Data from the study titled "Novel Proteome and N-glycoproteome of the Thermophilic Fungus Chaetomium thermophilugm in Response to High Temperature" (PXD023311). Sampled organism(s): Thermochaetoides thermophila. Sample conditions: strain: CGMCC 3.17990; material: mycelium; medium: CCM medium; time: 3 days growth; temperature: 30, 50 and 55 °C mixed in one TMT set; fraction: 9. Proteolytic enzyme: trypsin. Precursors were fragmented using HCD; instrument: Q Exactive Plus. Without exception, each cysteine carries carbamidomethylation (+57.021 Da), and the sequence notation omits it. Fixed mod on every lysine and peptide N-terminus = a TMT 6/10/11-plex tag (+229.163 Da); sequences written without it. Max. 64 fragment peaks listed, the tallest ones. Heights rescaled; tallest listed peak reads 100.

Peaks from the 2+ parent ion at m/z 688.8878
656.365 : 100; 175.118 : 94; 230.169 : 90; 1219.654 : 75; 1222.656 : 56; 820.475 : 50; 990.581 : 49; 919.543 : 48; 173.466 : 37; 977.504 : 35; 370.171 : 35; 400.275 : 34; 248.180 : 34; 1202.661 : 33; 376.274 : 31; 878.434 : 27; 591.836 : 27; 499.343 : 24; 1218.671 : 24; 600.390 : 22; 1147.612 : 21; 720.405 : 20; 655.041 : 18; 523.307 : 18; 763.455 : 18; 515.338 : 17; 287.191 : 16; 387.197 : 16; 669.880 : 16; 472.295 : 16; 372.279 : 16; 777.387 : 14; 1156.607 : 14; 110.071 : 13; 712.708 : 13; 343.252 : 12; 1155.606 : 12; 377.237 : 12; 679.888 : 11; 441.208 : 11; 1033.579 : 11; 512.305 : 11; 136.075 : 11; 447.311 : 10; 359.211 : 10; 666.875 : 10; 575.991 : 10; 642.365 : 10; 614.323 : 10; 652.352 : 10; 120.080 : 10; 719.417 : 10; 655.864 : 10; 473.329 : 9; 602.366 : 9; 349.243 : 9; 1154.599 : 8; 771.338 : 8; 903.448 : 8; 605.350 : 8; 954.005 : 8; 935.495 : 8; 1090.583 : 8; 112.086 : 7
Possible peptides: {"GIVTYGVAPN(deam)R": 0.98}
PTMs: deamidation on N10; Error: -3.8 ppm; Share of listed intensity explained: 47%; Bonds covered: 9 of 10; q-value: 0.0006; From protein: Cytochrome b-c1 complex subunit 8 (CTHT_0063430, G0SEE2); Taxon: Chaetomium thermophilum; Measured neutral mass: 1375.761 Da; Order not fixed by the main ion series: P9-N10
Annotated peaks: 112.086 -> imm. R-NH3, 136.075 -> imm. Y, 175.118 -> y1, 230.169 -> cleaved tag, 287.191 -> b1, 370.171 -> y3-NH3, 372.279 -> a2, 387.197 -> y3, 400.275 -> b2, 441.208 -> y4-NH3, 499.343 -> b3, 600.390 -> b4, 614.323 -> y6, 679.888 -> parent-H2O^2, 763.455 -> b5, 777.387 -> y7, 820.475 -> b6, 878.434 -> y8, 919.543 -> b7, 977.504 -> y9, 990.581 -> b8, 1090.583 -> y10, 1202.661 -> b10